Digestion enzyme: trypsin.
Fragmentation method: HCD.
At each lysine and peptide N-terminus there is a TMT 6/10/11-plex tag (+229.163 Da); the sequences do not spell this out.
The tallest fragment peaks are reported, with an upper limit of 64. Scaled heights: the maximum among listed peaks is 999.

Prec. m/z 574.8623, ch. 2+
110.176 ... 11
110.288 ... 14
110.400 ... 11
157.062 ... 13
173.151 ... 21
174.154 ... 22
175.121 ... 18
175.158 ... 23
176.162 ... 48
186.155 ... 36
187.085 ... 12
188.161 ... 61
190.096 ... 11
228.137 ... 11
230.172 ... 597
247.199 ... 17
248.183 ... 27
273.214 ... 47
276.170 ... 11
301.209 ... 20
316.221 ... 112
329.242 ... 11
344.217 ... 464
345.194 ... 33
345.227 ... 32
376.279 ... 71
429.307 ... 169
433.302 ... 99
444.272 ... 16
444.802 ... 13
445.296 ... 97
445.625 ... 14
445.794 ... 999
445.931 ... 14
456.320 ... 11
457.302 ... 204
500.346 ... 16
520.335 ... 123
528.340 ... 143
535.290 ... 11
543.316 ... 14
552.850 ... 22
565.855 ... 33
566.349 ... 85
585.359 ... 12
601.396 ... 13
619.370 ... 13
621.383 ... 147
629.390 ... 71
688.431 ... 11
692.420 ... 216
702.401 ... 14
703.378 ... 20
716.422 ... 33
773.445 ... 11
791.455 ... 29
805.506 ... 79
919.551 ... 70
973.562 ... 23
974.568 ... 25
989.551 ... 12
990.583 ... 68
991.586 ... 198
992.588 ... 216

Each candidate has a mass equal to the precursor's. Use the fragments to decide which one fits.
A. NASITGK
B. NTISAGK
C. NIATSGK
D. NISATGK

Select C (NIATSGK).

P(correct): 99%
Peak labels:
230.172: cleaved tag
344.217: b_1+
692.420: y_5+
457.302: b_2+
429.307: a_2+
621.383: y_4+
528.340: b_3+
520.335: y_3+
316.221: a_1+
433.302: y_2+
566.349: parent-NH3++
805.506: y_6+
376.279: y_1+
629.390: b_4+
716.422: b_5+
565.855: parent-H2O++
500.346: a_3+
601.396: a_4+
773.445: b_6+
688.431: a_5+